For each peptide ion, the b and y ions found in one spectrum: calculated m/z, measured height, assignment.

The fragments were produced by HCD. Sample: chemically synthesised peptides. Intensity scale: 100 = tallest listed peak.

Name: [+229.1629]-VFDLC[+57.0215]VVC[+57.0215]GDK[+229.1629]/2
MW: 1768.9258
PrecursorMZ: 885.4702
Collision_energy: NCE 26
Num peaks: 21
329.239 49 b1
376.276 97 y1
476.307 19 b2
491.303 5 y2
548.324 19 y3
591.334 100 b3
704.418 26 b4
708.355 37 y4
721.354 1 y10++
807.423 35 y5
864.449 24 b5
906.492 15 y6
963.517 25 b6
1062.586 27 b7
1066.522 28 y7
1179.606 69 y8
1222.616 11 b8
1279.638 3 b9
1294.633 16 y9
1394.665 58 b10
1441.702 37 y10

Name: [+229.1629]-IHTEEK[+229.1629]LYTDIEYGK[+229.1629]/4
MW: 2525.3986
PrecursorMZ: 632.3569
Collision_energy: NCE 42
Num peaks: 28
217.152 1 y2++
240.660 12 b2++
291.184 10 b3++
298.684 3 y3++
343.254 27 b1
355.705 11 b4++
376.276 23 y1
399.573 59 b6+++
420.227 14 b5++
433.297 100 y2
437.268 22 b7+++
480.313 18 b2
491.622 3 b8+++
563.647 6 b10+++
581.361 3 b3
596.361 42 y3
598.856 20 b6++
655.398 10 b7++
710.403 3 b4
725.403 14 y4
736.929 4 b8++
787.453 2 b9++
838.487 1 y5
839.446 2 b5
844.967 27 b10++
901.509 1 b11++
953.514 1 y6
966.030 1 b12++

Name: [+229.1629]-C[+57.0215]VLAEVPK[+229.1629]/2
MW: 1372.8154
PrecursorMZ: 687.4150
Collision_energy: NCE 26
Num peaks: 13
376.276 9 y1
390.201 11 b1
473.328 100 y2
489.269 14 b2
572.397 24 y3
602.353 12 b3
673.390 27 b4
701.440 21 y4
772.477 25 y5
802.433 35 b5
885.561 11 y6
901.501 82 b6
984.629 12 y7

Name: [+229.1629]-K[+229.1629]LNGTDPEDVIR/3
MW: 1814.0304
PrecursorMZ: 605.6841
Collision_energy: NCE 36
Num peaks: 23
175.119 26 y1
288.203 2 y2
294.218 6 b1++
350.760 3 b2++
364.701 1 y6++
387.271 23 y3
407.781 7 b3++
436.292 4 b4++
486.816 4 b5++
502.298 6 y4
544.329 100 b6++
587.428 1 b1
592.856 2 b7++
657.377 7 b8++
714.890 42 b9++
728.394 59 y6
764.425 8 b10++
820.967 3 b11++
843.421 1 y7
1001.490 2 y9
1087.651 2 b6
1115.533 2 y10
1228.617 1 y11

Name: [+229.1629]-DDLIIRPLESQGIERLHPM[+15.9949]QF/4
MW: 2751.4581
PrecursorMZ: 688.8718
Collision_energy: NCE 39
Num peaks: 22
166.086 14 y1
294.145 9 y2
345.197 16 b1
441.180 5 y3
460.224 37 b2
478.292 23 b6++
538.233 14 y4
573.308 20 b3
583.361 5 b8++
647.882 19 b9++
655.704 52 b15+++
686.392 23 b4
691.398 10 b10++
693.398 24 b16+++
739.085 100 b17+++
755.427 6 b11++
771.436 6 b18+++
783.938 23 b12++
820.447 4 b19+++
840.480 9 b13++
905.001 10 b14++
955.577 1 b6